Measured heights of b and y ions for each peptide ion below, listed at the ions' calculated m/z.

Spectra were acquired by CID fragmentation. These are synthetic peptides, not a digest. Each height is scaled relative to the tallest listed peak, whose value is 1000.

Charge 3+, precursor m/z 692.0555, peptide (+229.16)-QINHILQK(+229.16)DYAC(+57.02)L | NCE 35
1352.745, 58 y9
1239.661, 558 y8
1126.576, 346 y7
998.518, 231 y6
972.032, 38 b12++
948.583, 115 b6
892.017, 462 b11++
858.969, 58 y12++
856.498, 288 b10++
835.499, 154 b5
802.427, 38 y11++
774.967, 750 b9++
745.405, 96 y10++
722.415, 596 b4
717.453, 462 b8++
676.876, 212 y9++
641.260, 77 y5
620.334, 96 y8++
585.356, 558 b3
563.792, 38 y7++
538.824, 269 b7++
526.233, 135 y4
474.795, 481 b6++
471.313, 58 b2
418.253, 788 b5++
363.170, 58 y3
361.711, 1000 b4++
358.229, 38 b1
292.133, 212 y2

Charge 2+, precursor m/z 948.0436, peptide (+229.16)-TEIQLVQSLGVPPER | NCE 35
1720.968, 50 b14
1564.869, 130 y14
1435.827, 270 y13
1397.820, 1000 b11
1322.743, 320 y12
1298.752, 390 b10
1241.730, 110 b9
1194.684, 280 y11
1128.646, 150 b8
1081.600, 330 y10
1041.614, 240 b7
982.532, 270 y9
913.556, 400 b6
854.473, 220 y8
814.487, 360 b5
767.441, 100 y7
701.403, 340 b4
654.357, 180 y6
597.336, 60 y5
573.345, 170 b3
498.267, 840 y4
460.260, 270 b2
401.214, 30 y3
384.224, 10 y7++
331.218, 60 b1

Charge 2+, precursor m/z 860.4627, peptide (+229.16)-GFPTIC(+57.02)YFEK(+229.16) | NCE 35
1433.734, 70 y9
1344.650, 70 b9
1286.665, 1000 y8
1215.607, 40 b8
1189.612, 50 y7
1088.565, 100 y6
1068.539, 60 b7
975.481, 310 y5
905.475, 90 b6
815.450, 380 y4
745.445, 310 b5
717.370, 210 y9++
652.387, 130 y3
632.361, 190 b4
531.313, 30 b3
505.318, 150 y2
434.260, 420 b2
376.276, 200 y1
287.192, 90 b1

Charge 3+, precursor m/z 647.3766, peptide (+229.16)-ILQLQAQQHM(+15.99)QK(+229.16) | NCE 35
1152.694, 500 b8
1024.635, 500 b7
896.577, 500 b6
825.540, 750 b5
799.438, 500 y11++
788.429, 500 y4
782.927, 500 b11++
718.898, 750 b10++
697.481, 250 b4
584.397, 750 b3
558.295, 250 y7++
504.334, 1000 y2
394.718, 500 y4++
376.276, 500 y1
343.254, 250 b1

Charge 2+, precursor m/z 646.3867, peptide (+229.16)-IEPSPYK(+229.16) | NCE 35
949.519, 190 y6
916.498, 70 b6
820.477, 1000 y5
723.424, 50 y4
656.382, 60 b4
636.392, 280 y3
569.350, 60 b3
539.339, 20 y2
472.297, 860 b2
376.276, 120 y1
343.254, 230 b1